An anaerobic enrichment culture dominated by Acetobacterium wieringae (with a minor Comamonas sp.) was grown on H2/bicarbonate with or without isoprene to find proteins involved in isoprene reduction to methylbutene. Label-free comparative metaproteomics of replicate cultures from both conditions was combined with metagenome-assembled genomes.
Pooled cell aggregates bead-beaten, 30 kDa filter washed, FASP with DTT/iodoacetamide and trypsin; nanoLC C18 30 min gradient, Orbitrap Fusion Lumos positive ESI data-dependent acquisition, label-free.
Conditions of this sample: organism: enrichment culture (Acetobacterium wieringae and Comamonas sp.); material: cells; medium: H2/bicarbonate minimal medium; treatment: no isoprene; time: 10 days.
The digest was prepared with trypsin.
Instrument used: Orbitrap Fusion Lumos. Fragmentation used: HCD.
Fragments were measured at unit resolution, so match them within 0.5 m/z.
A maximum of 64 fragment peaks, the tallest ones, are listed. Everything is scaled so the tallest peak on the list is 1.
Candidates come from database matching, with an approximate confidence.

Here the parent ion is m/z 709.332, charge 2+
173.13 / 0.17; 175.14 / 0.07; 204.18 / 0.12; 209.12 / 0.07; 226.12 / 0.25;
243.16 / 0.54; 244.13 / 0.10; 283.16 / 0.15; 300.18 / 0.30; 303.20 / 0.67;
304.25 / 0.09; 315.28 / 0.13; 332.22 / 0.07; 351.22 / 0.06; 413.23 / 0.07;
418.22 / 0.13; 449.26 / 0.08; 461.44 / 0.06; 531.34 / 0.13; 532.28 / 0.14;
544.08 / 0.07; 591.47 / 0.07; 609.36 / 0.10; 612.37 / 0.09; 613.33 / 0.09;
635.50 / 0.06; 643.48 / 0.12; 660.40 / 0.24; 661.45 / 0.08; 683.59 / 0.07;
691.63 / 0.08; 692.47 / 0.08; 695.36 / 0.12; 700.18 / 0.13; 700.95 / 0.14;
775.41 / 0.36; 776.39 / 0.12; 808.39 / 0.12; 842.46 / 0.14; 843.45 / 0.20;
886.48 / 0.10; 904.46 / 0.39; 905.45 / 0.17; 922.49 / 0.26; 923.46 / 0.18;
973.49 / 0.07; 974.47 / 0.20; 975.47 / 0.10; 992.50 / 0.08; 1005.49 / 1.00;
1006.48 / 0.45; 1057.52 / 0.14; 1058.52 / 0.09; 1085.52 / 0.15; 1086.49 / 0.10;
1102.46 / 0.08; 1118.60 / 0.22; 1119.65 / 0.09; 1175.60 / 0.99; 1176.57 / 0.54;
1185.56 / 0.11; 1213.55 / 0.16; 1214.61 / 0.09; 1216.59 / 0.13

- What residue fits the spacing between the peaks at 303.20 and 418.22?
  The step is 115.02; aspartate (D) has residue mass 115.03 and matches it.

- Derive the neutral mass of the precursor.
  1416.649 Da, the result of (m/z minus 1.00728) times 2.

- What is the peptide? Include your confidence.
  1. NQGLTEDEIDQR [0.99]

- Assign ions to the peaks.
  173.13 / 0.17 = ?; 175.14 / 0.07 = y1; 204.18 / 0.12 = ?; 209.12 / 0.07 = ?; 226.12 / 0.25 = b2-NH3;
243.16 / 0.54 = b2; 244.13 / 0.10 = ?; 283.16 / 0.15 = b3-NH3; 300.18 / 0.30 = b3; 303.20 / 0.67 = y2;
304.25 / 0.09 = ?; 315.28 / 0.13 = ?; 332.22 / 0.07 = ?; 351.22 / 0.06 = ?; 413.23 / 0.07 = b4;
418.22 / 0.13 = y3; 449.26 / 0.08 = ?; 461.44 / 0.06 = ?; 531.34 / 0.13 = y4; 532.28 / 0.14 = ?;
544.08 / 0.07 = ?; 591.47 / 0.07 = ?; 609.36 / 0.10 = ?; 612.37 / 0.09 = ?; 613.33 / 0.09 = ?;
635.50 / 0.06 = ?; 643.48 / 0.12 = ?; 660.40 / 0.24 = y5; 661.45 / 0.08 = y5 iso1; 683.59 / 0.07 = ?;
691.63 / 0.08 = ?; 692.47 / 0.08 = ?; 695.36 / 0.12 = ?; 700.18 / 0.13 = ?; 700.95 / 0.14 = ?;
775.41 / 0.36 = y6; 776.39 / 0.12 = y6 iso1; 808.39 / 0.12 = ?; 842.46 / 0.14 = ?; 843.45 / 0.20 = ?;
886.48 / 0.10 = y7-H2O; 904.46 / 0.39 = y7; 905.45 / 0.17 = y7 iso1; 922.49 / 0.26 = ?; 923.46 / 0.18 = ?;
973.49 / 0.07 = ?; 974.47 / 0.20 = ?; 975.47 / 0.10 = ?; 992.50 / 0.08 = ?; 1005.49 / 1.00 = y8;
1006.48 / 0.45 = y8 iso1; 1057.52 / 0.14 = ?; 1058.52 / 0.09 = ?; 1085.52 / 0.15 = ?; 1086.49 / 0.10 = ?;
1102.46 / 0.08 = ?; 1118.60 / 0.22 = y9; 1119.65 / 0.09 = y9 iso1; 1175.60 / 0.99 = y10; 1176.57 / 0.54 = y10 iso1;
1185.56 / 0.11 = ?; 1213.55 / 0.16 = ?; 1214.61 / 0.09 = ?; 1216.59 / 0.13 = ?

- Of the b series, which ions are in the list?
  b2, b3 and b4.

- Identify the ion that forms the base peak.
  The peak at m/z 1005.49 comes from y8, that is, the last 8 residues (TEDEIDQR), charge 1+.

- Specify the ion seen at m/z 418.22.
  Identity of m/z 418.22: y3 - the last 3 residues (DQR), charge 1+.

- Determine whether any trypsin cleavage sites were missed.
  Zero missed sites.